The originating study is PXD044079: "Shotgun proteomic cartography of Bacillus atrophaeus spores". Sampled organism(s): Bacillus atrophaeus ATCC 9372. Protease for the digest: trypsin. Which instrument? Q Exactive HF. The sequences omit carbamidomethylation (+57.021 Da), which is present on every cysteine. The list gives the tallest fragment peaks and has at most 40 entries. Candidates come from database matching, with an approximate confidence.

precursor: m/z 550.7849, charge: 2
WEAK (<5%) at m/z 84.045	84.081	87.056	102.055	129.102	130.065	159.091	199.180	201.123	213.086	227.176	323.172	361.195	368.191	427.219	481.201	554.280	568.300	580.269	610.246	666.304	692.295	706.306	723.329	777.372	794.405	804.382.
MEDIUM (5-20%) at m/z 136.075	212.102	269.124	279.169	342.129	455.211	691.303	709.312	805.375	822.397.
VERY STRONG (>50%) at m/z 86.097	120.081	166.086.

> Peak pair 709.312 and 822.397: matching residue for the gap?
Between the peaks lies a gap of 113.085, matching leucine or isoleucine (L/I), for which the residue mass is 113.084.

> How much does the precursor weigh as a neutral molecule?
That works out to 1099.555 Da: (m/z − 1.00728) × 2.

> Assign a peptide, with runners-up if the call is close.
VGPNPDELLF (secure, 99%)

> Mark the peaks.
imm(E-H2O) at 84.045 | imm(L/I) at 86.097 | imm(N) at 87.056 | imm(E) at 102.055 | imm(F) at 120.081 | a2+ at 129.102 | y1+ at 166.086 | internal LL-CO at 199.180 | internal PN at 212.102 | internal PD at 213.086 | internal LL at 227.176 | internal GPN at 269.124 | y2+ at 279.169 | internal PDE at 342.129 | b4+ at 368.191 | internal PDEL at 455.211 | internal PDELL at 568.300 | b6+ at 580.269 | internal PNPDEL at 666.304 | b7-H2O+ at 691.303 | b7+ at 709.312 | a8+ at 794.405 | b8-H2O+ at 804.382 | b8-NH3+ at 805.375 | b8+ at 822.397